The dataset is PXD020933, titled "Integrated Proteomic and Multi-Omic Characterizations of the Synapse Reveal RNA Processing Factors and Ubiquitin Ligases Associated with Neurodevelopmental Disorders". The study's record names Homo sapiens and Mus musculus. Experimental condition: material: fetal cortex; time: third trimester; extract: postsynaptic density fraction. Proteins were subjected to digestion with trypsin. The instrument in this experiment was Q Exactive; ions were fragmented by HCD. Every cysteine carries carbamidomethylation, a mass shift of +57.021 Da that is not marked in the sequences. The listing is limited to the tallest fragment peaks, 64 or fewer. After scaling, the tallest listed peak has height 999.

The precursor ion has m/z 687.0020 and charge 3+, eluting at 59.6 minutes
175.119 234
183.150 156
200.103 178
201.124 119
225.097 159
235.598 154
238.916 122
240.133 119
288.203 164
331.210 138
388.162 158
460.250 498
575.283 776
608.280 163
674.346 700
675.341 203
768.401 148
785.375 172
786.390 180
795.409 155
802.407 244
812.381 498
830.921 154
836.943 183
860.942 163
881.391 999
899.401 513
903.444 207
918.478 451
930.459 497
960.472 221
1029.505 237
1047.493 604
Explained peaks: 175.119 -> y1, 331.210 -> y3, 460.250 -> y4, 575.283 -> y5, 674.346 -> y6, 802.407 -> y7, 903.444 -> y8, 960.472 -> y9, 1047.493 -> y10, 608.280 -> b5, 812.381 -> b7, 899.401 -> b8, 785.375 -> y7-NH3, 1029.505 -> y10-H2O, 881.391 -> b8-H2O, 201.124 -> int. SL
Proposed sequence: [+27.9949]-NLHQSGFSLSGTQVDEGVR - 65%; alternatively NLHQS[+27.9949]GFSLSGTQVDEGVR - 15%; alternatively something unlisted - 20%
Positional isomers that this scan does not fully resolve.
Precursor neutral mass: 2057.984 Da